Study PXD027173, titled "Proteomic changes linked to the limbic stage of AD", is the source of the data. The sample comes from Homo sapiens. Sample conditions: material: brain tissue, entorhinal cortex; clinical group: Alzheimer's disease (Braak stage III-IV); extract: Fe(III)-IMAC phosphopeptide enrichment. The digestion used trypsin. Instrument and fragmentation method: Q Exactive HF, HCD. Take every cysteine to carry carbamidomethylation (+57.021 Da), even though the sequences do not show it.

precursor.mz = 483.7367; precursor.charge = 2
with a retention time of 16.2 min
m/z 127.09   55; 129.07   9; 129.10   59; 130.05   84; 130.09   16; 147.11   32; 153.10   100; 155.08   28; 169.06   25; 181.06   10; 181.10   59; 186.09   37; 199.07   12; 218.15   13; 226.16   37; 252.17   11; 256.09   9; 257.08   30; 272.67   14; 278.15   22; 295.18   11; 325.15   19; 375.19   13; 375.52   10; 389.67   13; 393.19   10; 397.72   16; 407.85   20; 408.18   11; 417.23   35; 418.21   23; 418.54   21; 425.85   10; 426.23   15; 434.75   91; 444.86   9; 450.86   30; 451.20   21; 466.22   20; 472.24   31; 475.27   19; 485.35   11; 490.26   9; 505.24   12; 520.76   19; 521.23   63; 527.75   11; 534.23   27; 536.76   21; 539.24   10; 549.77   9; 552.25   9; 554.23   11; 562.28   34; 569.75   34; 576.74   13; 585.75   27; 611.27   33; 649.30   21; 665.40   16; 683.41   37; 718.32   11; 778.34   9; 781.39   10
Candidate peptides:
  GQES[Phospho]PLKK - 90%
PTMs: phosphorylation on S4
Molecular formula: C38H68N11O16P
Calculated monoisotopic mass: 965.4583 Da
Mass error: +0.6 ppm
Share of listed intensity explained: 20%
Bonds covered: 3 of 7
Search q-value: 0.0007
From protein: Phosphatidylinositide phosphatase SAC2 (INPP5F, Q9Y2H2)
Residues: 932-939
Species: Homo sapiens
Neutral mass: 965.459 Da
Stretches of unproven order: G1-Q2, E3-S4, P5-K7
Explained peaks:
434.75	p-H3PO4²⁺
129.10	y1-H2O
186.09	b2
683.41	y6-H3PO4
147.11	y1
169.06	b2-NH3
130.09	y1-NH3
485.35	y4
781.39	y6